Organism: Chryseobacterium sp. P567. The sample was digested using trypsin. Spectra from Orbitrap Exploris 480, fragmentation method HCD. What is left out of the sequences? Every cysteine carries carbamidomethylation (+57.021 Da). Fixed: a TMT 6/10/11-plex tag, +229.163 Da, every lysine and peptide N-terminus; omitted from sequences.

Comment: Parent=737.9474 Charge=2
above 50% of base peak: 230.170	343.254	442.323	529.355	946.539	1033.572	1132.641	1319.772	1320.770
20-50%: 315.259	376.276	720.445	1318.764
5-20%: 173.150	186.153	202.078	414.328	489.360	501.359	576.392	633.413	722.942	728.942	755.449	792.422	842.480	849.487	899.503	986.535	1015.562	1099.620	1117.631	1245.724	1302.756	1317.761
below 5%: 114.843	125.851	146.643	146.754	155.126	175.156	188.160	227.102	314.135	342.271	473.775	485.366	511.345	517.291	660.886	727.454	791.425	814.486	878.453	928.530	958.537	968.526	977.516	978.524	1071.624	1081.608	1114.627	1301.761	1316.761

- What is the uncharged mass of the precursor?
  1473.880 Da, calculated as (m/z − 1.00728) × 2.

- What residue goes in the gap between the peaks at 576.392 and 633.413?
  Between the peaks lies a gap of 57.021, matching glycine (G), for which the residue mass is 57.021.

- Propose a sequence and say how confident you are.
  1. IVSPESGSIK (prob. 99%)

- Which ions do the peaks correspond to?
  227.102	int(PE)
230.170	tag ion
314.135	int(SPE)
315.259	a1
343.254	b1
376.276	y1
414.328	a2
442.323	b2
473.775	y7++
489.360	y2
501.359	a3
511.345	b3-H2O
517.291	y8++
529.355	b3
576.392	y3
633.413	y4
720.445	y5
727.454	a5
728.942	precursor-H2O++
755.449	b5
814.486	a6
842.480	b6
849.487	y6
899.503	b7
928.530	y7-H2O
946.539	y7
958.537	a8
968.526	b8-H2O
986.535	b8
1015.562	y8-H2O
1033.572	y8
1071.624	a9
1081.608	b9-H2O
1099.620	b9
1114.627	y9-H2O
1132.641	y9

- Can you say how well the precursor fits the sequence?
  Taking 737.9477 as the calculated m/z, the error equals -0.4 ppm.

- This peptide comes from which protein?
  Type 1 glutamine amidotransferase (EG352_05030, A0AAD0YV24, Chryseobacterium indologenes), residues 34 to 43.